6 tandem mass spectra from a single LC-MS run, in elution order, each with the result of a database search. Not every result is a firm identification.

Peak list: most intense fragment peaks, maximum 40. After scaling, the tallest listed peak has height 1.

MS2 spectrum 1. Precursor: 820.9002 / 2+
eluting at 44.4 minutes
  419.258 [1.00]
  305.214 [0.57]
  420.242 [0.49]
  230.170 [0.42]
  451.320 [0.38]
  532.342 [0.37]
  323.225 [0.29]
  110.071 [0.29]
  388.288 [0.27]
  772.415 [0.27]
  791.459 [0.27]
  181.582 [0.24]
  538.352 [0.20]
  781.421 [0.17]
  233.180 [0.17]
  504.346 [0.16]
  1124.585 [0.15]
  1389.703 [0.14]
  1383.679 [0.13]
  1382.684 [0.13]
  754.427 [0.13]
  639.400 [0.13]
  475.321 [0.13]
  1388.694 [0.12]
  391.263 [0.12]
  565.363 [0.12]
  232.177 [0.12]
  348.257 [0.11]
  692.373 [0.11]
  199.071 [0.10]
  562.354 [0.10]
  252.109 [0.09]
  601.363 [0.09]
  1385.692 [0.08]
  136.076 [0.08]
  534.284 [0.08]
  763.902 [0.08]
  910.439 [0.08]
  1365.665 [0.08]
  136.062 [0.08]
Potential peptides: unknown
Precursor neutral mass: 1639.786 Da

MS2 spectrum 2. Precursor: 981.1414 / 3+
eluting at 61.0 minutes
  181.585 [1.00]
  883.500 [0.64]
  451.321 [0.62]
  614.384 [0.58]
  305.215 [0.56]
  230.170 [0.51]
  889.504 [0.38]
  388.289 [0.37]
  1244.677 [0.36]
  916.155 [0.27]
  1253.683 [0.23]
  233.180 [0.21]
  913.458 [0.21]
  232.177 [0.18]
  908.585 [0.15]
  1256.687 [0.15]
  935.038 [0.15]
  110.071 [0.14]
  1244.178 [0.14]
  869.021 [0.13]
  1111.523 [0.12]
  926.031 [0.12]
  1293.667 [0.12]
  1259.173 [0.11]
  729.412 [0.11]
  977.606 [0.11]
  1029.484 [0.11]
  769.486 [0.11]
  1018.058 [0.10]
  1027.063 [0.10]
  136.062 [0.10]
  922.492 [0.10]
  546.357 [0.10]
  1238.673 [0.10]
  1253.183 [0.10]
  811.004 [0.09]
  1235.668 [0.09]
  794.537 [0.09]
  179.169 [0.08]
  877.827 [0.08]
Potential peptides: not identified
Precursor neutral mass: 2940.402 Da

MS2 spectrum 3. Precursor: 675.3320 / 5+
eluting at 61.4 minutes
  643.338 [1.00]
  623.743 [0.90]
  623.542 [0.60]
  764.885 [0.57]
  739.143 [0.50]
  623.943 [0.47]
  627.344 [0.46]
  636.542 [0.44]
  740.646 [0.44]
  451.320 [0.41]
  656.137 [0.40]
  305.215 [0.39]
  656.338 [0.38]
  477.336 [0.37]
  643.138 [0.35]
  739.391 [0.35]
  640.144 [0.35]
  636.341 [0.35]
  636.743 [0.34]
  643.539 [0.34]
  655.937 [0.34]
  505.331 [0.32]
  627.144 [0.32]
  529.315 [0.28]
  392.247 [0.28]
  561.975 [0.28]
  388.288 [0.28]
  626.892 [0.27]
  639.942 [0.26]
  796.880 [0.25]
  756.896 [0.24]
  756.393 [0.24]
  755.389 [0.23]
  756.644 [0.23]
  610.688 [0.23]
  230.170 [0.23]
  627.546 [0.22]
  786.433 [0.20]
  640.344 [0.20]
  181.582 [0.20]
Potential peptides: unidentified
Precursor neutral mass: 3371.624 Da

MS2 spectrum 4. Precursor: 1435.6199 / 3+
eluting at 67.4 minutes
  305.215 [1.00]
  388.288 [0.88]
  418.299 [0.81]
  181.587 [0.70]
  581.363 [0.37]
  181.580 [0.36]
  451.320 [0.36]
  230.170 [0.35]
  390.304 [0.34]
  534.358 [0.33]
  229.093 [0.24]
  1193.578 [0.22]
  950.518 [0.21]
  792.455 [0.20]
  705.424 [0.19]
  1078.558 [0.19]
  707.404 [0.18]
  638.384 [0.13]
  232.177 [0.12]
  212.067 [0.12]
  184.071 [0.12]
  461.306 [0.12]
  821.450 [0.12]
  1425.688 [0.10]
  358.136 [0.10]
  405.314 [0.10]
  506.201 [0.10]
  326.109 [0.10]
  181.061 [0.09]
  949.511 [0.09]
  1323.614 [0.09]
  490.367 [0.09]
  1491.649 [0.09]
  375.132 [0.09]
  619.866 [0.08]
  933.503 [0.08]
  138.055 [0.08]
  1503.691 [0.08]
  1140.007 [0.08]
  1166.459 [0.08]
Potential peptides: no reliable match
Precursor neutral mass: 4303.838 Da

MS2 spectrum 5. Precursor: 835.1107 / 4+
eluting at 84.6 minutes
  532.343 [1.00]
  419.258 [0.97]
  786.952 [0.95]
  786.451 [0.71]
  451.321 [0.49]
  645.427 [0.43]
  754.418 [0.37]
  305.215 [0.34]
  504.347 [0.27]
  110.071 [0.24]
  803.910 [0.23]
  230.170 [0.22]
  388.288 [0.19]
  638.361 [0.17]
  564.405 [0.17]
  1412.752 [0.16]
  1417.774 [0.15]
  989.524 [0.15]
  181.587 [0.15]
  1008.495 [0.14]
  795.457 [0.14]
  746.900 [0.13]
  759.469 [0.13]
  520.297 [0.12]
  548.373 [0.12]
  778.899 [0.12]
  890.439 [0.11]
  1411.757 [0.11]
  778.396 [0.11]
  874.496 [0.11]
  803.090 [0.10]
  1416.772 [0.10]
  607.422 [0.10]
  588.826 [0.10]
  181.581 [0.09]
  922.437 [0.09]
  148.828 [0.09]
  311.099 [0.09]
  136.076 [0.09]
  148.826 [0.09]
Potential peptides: unknown
Precursor neutral mass: 3336.414 Da

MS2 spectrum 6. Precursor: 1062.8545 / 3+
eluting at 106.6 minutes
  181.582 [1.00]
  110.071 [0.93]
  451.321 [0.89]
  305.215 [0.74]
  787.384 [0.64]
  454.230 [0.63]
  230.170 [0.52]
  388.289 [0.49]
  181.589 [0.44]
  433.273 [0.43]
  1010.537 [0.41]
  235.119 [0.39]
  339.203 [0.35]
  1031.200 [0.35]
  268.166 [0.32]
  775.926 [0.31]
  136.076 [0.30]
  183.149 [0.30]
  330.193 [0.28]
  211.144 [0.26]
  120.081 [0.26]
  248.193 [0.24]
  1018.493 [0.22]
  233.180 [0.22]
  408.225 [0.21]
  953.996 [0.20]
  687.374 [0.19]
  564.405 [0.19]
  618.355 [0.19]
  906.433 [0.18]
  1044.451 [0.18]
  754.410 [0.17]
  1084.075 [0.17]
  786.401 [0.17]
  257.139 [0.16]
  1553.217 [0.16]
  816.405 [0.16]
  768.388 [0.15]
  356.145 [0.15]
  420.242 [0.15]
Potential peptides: no confident match
Precursor neutral mass: 3185.542 Da

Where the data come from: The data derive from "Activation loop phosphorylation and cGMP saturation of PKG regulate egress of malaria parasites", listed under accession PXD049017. Sample: Plasmodium falciparum 3D7. Recorded for this sample: strain: 3D7; material: schizonts; treatment: compound 2 for 2 h then washout for 15 min; extract: phosphopeptides (SMOAC TiO2 and Fe-NTA), high pH reversed-phase fraction; tmt mix: PKG-GFP control, pkg T695A and pkg T695E lines (rapamycin treated), 3 biological x 2 technical replicates; fraction: 4. Digestion: trypsin. These are HCD spectra acquired on Orbitrap Eclipse.